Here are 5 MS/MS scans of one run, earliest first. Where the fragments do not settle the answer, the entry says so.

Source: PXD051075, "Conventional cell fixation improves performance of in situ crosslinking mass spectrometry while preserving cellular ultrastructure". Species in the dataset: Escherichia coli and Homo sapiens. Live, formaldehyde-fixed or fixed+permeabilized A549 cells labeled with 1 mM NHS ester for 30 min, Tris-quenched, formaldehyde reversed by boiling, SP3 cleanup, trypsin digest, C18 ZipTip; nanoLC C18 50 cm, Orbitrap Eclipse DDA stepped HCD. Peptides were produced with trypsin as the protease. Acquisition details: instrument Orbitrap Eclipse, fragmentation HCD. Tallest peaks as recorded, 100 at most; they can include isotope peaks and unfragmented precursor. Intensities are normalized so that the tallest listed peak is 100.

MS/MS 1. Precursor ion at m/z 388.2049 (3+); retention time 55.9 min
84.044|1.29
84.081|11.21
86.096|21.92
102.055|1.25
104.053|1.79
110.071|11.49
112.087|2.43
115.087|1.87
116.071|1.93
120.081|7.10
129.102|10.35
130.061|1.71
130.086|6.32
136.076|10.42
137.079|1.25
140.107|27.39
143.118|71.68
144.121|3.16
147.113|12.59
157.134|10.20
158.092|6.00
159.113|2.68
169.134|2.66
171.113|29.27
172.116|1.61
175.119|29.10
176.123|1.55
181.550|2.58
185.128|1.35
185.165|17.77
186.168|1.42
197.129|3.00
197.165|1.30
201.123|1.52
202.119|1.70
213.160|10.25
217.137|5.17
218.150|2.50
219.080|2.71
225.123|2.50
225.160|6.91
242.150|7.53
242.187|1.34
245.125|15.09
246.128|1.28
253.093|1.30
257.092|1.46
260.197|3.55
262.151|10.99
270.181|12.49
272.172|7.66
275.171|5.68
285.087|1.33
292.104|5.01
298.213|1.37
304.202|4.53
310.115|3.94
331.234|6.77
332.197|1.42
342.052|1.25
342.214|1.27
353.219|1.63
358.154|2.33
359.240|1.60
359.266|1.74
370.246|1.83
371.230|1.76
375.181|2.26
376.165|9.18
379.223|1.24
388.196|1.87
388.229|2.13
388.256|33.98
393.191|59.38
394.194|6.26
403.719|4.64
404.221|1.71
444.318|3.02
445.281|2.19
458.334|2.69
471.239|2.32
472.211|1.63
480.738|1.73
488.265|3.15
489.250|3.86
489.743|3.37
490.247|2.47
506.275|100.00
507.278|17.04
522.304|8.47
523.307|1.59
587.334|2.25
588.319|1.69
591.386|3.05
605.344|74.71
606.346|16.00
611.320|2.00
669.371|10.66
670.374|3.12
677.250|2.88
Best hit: AIGDHFYK(prop)R (confidence 75%); alternatively something unlisted (confidence 25%)
Marked peaks: y1 (175.119) | y2 (359.240) | y3 (522.304) | y4 (669.371) | y5++ (403.719) | y7++ (489.743) | b2 (185.128) | b3 (242.150) | y1-NH3 (158.092) | y2-NH3 (342.214) | y7-H2O++ (480.738) | a2 (157.134) | imm L/I (86.096) | imm H (110.071) | imm R-NH3 (112.087) | imm F (120.081) | imm Y (136.076) | imm Y isotope (137.079) | y1 isotope (176.123) | y5++ isotope (404.221) | y7++ isotope (490.247) | y3 isotope (523.307) | y4 isotope (670.374)

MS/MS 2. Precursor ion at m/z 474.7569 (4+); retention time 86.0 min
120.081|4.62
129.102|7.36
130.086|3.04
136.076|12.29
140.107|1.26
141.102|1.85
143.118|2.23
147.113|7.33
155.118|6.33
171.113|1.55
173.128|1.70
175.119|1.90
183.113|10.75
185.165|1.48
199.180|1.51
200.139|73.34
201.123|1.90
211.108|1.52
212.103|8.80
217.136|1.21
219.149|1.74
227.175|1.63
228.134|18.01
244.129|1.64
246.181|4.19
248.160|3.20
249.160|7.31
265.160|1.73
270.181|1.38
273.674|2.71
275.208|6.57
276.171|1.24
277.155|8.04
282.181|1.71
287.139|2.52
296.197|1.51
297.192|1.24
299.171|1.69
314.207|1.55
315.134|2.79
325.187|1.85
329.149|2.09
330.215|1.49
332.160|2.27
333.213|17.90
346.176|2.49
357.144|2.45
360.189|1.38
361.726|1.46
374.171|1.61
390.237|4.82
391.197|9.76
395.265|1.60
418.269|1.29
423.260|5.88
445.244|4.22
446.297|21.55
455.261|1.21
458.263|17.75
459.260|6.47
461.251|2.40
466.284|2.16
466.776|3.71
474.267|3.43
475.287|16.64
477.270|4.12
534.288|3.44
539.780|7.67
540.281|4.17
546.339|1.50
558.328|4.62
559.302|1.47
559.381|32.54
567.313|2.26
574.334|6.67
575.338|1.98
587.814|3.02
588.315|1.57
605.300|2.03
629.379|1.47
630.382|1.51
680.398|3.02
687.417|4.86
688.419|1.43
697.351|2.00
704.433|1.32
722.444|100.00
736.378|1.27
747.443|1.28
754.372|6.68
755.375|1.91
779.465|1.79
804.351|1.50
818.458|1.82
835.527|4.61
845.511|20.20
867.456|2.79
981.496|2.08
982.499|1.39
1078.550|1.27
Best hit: FKGQILMPNIGYGSN(deam)KK (confidence 98%)
Protein match: Large ribosomal subunit protein eL32 (RPL32, P62910)
Location: 49-65
Protein's organism: Homo sapiens
Order not shown by the fragments: F1-K2, G3-Q4
Marked peaks: y1 (147.113) | y2 (275.208) | y3 (390.237) | y4 (477.270) | y5 (534.288) | y6 (697.351) | y7 (754.372) | y8 (867.456) | y9 (981.496) | y10 (1078.550) | y10++ (539.780) | y10+++ (360.189) | y11++ (605.300) | b2 (276.171) | b4 (461.251) | b5 (574.334) | b6 (687.417) | b7 (818.458) | b8++ (458.263) | y1-H2O (129.102) | y1-NH3 (130.086) | y4-H2O (459.260) | a5 (546.339) | imm F (120.081) | imm Y (136.076) | y10++ isotope (540.281) | b5 isotope (575.338) | b6 isotope (688.419) | y7 isotope (755.375) | y9 isotope (982.499)

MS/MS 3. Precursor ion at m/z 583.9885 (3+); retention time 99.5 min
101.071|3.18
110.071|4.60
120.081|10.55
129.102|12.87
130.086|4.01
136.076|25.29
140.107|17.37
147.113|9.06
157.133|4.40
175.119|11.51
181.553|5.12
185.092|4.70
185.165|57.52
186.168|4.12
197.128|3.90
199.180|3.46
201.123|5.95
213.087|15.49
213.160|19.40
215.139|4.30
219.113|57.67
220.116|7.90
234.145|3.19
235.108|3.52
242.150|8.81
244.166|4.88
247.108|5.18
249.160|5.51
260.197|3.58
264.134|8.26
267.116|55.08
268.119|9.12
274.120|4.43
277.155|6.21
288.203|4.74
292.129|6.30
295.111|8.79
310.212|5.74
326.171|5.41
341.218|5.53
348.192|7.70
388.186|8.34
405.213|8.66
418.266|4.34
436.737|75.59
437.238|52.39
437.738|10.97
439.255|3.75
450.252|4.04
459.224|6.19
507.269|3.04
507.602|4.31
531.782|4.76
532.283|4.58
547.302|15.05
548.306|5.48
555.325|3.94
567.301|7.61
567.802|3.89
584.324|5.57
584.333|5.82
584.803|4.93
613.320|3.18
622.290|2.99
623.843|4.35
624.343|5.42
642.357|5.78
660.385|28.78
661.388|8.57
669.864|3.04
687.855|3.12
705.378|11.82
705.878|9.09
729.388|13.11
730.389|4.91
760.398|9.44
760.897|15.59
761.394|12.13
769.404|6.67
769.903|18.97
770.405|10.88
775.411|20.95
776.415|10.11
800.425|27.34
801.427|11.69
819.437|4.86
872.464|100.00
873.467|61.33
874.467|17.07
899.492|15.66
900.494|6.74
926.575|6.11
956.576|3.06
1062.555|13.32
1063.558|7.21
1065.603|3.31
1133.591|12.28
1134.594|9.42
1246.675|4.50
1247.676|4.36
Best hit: VIQYLAYVASSHK(prop)SK (confidence 90%)
Protein match: Myosin-9 (MYH9, P35579)
Location: 187-201
Protein's organism: Homo sapiens
Order not shown by the fragments: V1-I2
Marked peaks: y1 (147.113) | y2 (234.145) | y3 (418.266) | y4 (555.325) | y5 (642.357) | y6 (729.388) | y7 (800.425) | y8 (899.492) | y8++ (450.252) | y9 (1062.555) | y9++ (531.782) | y10 (1133.591) | y10++ (567.301) | y11 (1246.675) | y11++ (623.843) | y12++ (705.378) | y13++ (769.404) | b2 (213.160) | b3 (341.218) | y1-H2O (129.102) | y1-NH3 (130.086) | y3-NH3++ (201.123) | y5-H2O (624.343) | y13-H2O++ (760.398) | y13-NH3++ (760.897) | a2 (185.165) | YLA internal (348.192) | IQY internal (405.213) | imm Q (101.071) | imm H (110.071) | imm Y (136.076) | a2 isotope (186.168) | y9++ isotope (532.283) | y10++ isotope (567.802) | y12++ isotope (705.878) | y6 isotope (730.389) | y13-NH3++ isotope (761.394) | y7 isotope (801.427) | y8 isotope (900.494) | y9 isotope (1063.558) | y10 isotope (1134.594) | y11 isotope (1247.676)

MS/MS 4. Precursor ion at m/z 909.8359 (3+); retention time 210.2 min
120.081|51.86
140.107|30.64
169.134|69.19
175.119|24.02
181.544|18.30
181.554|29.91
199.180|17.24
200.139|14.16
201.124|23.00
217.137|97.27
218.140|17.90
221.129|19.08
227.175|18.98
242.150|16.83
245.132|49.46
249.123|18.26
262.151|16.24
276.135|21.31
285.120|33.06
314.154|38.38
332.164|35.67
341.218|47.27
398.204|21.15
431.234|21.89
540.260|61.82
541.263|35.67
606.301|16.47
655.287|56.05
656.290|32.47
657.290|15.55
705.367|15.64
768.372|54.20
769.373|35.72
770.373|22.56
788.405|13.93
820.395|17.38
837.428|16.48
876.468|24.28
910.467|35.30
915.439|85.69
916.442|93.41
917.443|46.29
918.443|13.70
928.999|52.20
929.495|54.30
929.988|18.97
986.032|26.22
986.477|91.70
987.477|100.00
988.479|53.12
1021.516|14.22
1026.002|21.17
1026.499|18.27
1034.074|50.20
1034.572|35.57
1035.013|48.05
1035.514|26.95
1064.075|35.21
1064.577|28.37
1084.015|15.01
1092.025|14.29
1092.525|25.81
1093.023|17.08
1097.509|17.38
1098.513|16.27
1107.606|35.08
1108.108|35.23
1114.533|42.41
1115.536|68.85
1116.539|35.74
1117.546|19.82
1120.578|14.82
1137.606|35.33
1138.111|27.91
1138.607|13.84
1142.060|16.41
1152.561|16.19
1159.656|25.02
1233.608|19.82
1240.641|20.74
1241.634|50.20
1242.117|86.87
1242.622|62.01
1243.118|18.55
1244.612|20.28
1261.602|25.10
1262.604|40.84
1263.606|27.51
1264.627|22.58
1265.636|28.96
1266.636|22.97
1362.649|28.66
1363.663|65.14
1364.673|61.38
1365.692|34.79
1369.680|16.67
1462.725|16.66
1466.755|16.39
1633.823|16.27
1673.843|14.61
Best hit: ILNIFGVIK(cam)GFVEPDHYVVVGAQR (confidence 35%); alternatively something unlisted (confidence 65%)
Marked peaks: y1 (175.119) | y4 (431.234) | y11 (1240.641) | y12 (1369.680) | y17++ (986.032) | y19++ (1064.075) | y20++ (1137.606) | b2 (227.175) | b3 (341.218) | a2 (199.180) | imm F (120.081) | y19++ isotope (1064.577) | y20++ isotope (1138.111) | y20++ 2nd isotope (1138.607)

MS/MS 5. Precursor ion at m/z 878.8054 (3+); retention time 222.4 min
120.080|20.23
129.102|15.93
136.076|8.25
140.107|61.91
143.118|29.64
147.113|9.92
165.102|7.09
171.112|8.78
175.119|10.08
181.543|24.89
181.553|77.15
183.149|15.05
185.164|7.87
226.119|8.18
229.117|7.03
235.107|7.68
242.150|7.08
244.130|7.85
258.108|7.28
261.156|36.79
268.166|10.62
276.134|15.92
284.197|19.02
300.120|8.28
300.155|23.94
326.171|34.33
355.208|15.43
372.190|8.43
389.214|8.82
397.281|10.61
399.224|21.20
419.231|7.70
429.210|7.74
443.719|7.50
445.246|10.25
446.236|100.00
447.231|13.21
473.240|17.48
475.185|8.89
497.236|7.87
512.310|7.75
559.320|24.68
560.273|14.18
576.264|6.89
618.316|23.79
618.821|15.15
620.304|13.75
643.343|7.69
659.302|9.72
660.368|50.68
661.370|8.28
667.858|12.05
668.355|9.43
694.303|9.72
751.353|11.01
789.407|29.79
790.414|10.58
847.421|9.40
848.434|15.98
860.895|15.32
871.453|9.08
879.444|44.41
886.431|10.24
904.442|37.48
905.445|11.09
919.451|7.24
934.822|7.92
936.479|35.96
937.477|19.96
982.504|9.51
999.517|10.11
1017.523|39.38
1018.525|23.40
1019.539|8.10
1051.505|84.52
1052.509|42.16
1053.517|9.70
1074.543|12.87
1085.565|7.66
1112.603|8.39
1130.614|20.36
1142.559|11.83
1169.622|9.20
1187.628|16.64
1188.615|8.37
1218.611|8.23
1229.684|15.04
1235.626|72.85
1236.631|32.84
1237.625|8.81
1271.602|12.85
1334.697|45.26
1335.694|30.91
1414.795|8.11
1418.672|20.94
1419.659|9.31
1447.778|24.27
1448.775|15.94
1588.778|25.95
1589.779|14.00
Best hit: GIPLDFSSSLGIIVK(prop)DFETIGQNK (confidence 90%)
Protein match: Myoferlin (MYOF, Q9NZM1)
Location: 56-79
Protein's organism: Homo sapiens
Order not shown by the fragments: G1-I2, L4-F6
Marked peaks: y1 (147.113) | y2 (261.156) | y3 (389.214) | y4 (446.236) | y5 (559.320) | y6 (660.368) | y7 (789.407) | y8 (936.479) | y9 (1051.505) | y10 (1235.626) | y10++ (618.316) | y11 (1334.697) | y12 (1447.778) | b2 (171.112) | b3 (268.166) | b6 (643.343) | b9 (904.442) | b10 (1017.523) | b11 (1074.543) | b12 (1187.628) | y1-H2O (129.102) | y2-NH3 (244.130) | y3-NH3 (372.190) | y4-NH3 (429.210) | y8-NH3 (919.451) | y10-NH3 (1218.611) | b9-H2O (886.431) | b10-H2O (999.517) | b12-H2O (1169.622) | a2 (143.118) | LD internal (229.117) | FS internal (235.107) | VK(prop) internal (284.197) | K(prop)D internal (300.155) | PLD internal (326.171) | IVK(prop) internal (397.281) | VK(prop)D internal (399.224) | PLDF internal (473.240) | IVK(prop)D internal (512.310) | PLDFS internal (560.273) | K(prop)DFE internal (576.264) | imm F (120.080) | y10++ isotope (618.821) | y6 isotope (661.370) | y7 isotope (790.414) | b9 isotope (905.445) | y8 isotope (937.477) | b10 isotope (1018.525) | y9 isotope (1052.509) | y9 2nd isotope (1053.517) | y10 isotope (1236.631) | y10 2nd isotope (1237.625) | y11 isotope (1335.694) | y12 isotope (1448.775)